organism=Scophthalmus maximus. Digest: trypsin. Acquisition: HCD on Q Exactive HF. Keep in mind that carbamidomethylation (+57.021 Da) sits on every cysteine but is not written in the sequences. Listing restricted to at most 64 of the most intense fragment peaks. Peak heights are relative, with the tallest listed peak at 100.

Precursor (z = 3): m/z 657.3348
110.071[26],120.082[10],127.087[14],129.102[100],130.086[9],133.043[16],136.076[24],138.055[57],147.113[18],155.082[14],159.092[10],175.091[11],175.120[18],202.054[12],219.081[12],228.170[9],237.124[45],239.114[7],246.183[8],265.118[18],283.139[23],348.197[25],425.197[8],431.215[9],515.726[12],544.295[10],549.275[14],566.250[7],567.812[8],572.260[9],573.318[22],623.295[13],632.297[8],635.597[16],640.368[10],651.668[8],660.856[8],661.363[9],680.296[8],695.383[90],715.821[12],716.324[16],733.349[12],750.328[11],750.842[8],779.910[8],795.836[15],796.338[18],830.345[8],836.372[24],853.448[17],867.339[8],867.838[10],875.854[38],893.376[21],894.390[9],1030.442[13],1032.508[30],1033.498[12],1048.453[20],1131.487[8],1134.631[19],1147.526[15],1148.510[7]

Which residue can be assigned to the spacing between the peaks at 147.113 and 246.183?
Difference 99.070, in line with valine (V) (residue mass 99.068).

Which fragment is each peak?
147.113	y1 +K
246.183	y2 +V
695.383	y7
348.197	y7++
1134.631	y11
567.812	y11++
660.856	y12++ +W
779.910	y14++ +TH
853.448	y15++ +F
265.118	b2 +TY
836.372	b6
1048.453	b8 +PD
1147.526	b9 +V
129.102	y1-H2O
130.086	y1-NH3
228.170	y2-H2O
1030.442	b8-H2O
515.726	b8-H2O++
237.124	a2
651.668	p-NH3+++
425.197	internal THW
549.275	internal PGSAHV
572.260	internal FTHW
110.071	imm H
120.082	imm F
136.076	imm Y
159.092	imm W
661.363	y12++ 13C

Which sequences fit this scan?
TYFTHWPDVKPGSAHVK
Reliability: 99%
Alternatives: -
Probable co-eluting peptide: AM(ox)CCADLTHCCPPGFR (3+), giving y1 175.120, b2 219.081, y5 573.318, y6 733.349, y7 893.376, y9 1131.487